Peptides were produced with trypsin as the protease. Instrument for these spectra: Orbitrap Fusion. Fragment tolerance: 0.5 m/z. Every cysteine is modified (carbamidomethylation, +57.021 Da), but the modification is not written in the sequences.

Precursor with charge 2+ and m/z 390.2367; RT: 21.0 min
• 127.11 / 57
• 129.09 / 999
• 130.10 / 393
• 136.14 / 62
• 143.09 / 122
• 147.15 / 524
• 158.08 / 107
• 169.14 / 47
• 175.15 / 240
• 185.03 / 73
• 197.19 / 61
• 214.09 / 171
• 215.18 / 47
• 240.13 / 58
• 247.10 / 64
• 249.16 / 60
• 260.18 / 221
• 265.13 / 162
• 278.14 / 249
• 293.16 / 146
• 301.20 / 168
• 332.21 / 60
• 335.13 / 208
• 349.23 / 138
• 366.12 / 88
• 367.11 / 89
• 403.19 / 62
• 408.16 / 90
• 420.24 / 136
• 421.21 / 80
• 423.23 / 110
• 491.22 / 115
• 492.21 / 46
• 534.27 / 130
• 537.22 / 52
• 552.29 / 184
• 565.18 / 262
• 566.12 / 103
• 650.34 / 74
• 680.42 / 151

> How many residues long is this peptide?
Peptide length = 7 residues.

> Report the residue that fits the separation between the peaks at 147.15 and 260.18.
The spacing comes out at 113.03. That corresponds to leucine or isoleucine (L/I), residue mass 113.08.

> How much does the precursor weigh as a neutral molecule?
The neutral mass is 778.459 Da, from (m/z − 1.00728) × 2.

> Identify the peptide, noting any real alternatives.
EPVPPLK (95%)

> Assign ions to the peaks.
129.09 is y1-H2O+ | 147.15 is y1+ | 260.18 is y2+ | 423.23 is b4+ | 650.34 is y6+

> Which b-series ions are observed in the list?
b4.

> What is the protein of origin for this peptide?
Integral membrane protein (MSMEI_5635, I7FL92), residues 89 to 95.

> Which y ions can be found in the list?
y1, y2 and y6.